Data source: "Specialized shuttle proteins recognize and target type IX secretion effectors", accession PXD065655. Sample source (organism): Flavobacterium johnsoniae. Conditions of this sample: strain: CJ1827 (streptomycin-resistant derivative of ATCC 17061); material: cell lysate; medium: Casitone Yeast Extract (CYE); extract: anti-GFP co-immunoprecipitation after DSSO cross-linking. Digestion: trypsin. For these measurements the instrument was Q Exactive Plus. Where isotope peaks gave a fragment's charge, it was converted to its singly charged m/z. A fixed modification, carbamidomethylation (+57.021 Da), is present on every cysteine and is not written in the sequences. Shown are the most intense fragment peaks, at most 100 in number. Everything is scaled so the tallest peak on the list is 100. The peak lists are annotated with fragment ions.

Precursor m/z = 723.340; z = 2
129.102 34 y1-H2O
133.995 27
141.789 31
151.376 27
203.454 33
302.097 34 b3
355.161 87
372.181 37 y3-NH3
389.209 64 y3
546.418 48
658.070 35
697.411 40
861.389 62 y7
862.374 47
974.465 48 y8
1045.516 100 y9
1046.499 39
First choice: EDGVAIDEEVNQK (0.90)
Modifications: none; Chemical formula: C59H96N16O26; Theoretical neutral mass: 1444.6682 Da; Intensity explained: 48%; Cleavages seen: 5 of 12; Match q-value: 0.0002; From protein: Multifunctional fusion protein (secDF, Q5I6C2); Residues: 757-769; Residues the ladder does not order: E1-G3, D7-V10, N11-K13